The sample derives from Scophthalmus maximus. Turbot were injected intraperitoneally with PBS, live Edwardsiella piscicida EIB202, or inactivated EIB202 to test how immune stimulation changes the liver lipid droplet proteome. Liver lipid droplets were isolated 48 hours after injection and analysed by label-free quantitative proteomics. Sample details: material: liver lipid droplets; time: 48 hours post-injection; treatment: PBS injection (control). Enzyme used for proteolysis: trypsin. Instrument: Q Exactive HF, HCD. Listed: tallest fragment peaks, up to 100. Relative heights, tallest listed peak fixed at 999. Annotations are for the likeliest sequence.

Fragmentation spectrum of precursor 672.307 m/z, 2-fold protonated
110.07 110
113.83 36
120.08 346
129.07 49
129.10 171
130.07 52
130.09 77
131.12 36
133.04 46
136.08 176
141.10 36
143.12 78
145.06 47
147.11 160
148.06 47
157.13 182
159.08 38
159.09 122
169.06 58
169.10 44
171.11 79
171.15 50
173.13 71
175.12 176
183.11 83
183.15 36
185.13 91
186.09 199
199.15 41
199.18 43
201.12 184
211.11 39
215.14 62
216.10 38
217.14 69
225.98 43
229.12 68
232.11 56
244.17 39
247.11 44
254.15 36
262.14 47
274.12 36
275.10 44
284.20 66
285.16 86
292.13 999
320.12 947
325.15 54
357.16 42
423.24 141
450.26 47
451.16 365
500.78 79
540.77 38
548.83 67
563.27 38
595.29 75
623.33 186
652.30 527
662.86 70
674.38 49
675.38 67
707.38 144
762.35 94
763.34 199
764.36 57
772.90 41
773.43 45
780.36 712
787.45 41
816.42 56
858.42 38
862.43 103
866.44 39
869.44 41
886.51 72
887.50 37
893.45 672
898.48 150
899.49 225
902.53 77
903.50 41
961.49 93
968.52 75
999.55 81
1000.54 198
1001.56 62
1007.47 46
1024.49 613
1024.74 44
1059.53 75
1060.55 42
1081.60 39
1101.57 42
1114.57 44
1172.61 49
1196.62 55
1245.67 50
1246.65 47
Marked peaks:
175.12: y1
423.24: y3
595.29: y5
652.30: y6
780.36: y7
893.45: y8
1024.49: y9
320.12: b2
451.16: b3
762.35: y7-H2O
763.34: y7-NH3
1007.47: y9-NH3
145.06: a1
292.13: a2
186.09: internal-QG
120.08: Imm-F
Assignment: (cam)-DFMIQGGDFTR 65%; or D(cam)FMIQGGDFTR 5%; or anything else 30%
Measured neutral mass: 1342.599 Da